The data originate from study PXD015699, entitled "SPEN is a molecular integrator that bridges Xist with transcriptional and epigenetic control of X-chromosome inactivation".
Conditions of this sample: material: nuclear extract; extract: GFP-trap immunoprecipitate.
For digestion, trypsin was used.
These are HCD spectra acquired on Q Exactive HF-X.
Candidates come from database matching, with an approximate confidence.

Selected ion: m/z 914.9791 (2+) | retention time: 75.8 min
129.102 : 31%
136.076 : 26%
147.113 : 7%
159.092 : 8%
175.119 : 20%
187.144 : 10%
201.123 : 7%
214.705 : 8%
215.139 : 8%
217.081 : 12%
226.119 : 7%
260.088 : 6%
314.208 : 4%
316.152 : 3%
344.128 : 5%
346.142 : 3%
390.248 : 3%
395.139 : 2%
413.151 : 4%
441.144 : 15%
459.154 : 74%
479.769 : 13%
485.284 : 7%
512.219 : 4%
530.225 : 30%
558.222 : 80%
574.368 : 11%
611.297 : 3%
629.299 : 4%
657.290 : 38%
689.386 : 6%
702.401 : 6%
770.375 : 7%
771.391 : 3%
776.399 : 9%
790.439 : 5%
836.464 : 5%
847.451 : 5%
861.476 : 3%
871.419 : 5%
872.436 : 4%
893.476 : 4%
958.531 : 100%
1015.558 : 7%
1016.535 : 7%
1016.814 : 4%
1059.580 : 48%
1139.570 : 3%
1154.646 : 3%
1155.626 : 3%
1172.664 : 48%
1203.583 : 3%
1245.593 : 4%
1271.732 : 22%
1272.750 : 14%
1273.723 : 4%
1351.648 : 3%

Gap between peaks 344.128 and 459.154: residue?
The observed gap, 115.026, agrees with the residue mass of aspartate (D), 115.027.

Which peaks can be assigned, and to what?
| m/z | ion |
|---|---|
| 175.119 | y(1) |
| 390.248 | y(3) |
| 574.368 | y(5) |
| 790.439 | y(7) |
| 861.476 | y(8) |
| 958.531 | y(9) |
| 479.769 | y(9)²⁺ |
| 1059.580 | y(10) |
| 1172.664 | y(11) |
| 1271.732 | y(12) |
| 344.128 | b(3) |
| 459.154 | b(4) |
| 558.222 | b(5) |
| 657.290 | b(6) |
| 770.375 | b(7) |
| 871.419 | b(8) |
| 1154.646 | y(11)-H2O |
| 1155.626 | y(11)-NH3 |
| 441.144 | b(4)-H2O |
| 530.225 | a(5) |
| 629.299 | a(6) |
| 187.144 | internal LT-CO |
| 215.139 | internal LT |
| 217.081 | internal TD |
| 314.208 | internal VLT |
| 316.152 | internal TDV |

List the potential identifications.
[-17.0265]-QMTDVVLTPATDALKSR
Est. probability: 0.99

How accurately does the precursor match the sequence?
Calculated m/z 914.9773 implies an error of +2.0 ppm.

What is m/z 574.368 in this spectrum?
m/z 574.368 corresponds to y(5), i.e. the last 5 residues (ALKSR), charge 1+.

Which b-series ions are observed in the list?
b3, b4, b5, b6, b7 and b8.